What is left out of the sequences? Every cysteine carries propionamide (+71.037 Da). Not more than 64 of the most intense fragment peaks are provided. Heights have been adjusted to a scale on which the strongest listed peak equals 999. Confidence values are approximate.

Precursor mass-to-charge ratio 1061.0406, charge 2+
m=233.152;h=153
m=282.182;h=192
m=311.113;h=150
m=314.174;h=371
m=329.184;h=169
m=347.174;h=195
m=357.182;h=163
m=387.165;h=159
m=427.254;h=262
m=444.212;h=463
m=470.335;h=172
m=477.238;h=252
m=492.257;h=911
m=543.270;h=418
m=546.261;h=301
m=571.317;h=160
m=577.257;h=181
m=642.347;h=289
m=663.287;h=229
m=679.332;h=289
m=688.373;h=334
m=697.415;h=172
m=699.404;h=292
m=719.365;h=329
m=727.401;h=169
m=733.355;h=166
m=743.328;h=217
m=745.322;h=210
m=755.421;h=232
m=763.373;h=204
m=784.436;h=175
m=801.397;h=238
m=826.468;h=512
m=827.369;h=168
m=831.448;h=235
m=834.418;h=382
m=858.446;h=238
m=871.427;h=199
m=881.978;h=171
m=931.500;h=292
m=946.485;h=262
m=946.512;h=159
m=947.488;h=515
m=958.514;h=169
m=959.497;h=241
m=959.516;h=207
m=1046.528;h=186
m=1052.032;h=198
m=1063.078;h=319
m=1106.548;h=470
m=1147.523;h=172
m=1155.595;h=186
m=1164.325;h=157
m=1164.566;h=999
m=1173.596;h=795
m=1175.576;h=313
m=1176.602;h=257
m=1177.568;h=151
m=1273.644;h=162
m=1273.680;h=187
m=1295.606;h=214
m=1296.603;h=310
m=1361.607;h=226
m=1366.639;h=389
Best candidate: VDTQVVLAMPYDTPVPGYR (good)
Modifications: none | Formula: C96H149N23O29S | Theoretical neutral mass: 2120.0612 Da | Error: +2.6 ppm | Matched intensity: 31% | Bonds covered: 8 of 18 | Measured neutral mass: 2120.067 Da | Peptide ends: one end was not made by the enzyme
Marked peaks: 492.257 is y_4, 688.373 is y_6, 1164.566 is y_10, 1295.606 is y_11, 1366.639 is y_12, 444.212 is b_4, 543.270 is b_5, 642.347 is b_6, 755.421 is b_7, 826.468 is b_8, 1147.523 is y_10-NH3, 1052.032 is p-H2O++, 1296.603 is y_11 isotope

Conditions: The sample was taken from Homo sapiens. The sample: material: cerebral cortex; clinical group: chronic traumatic encephalopathy; extract: sarkosyl-insoluble fraction. Peptides were generated by digestion with trypsin. The instrument used was timsTOF Pro.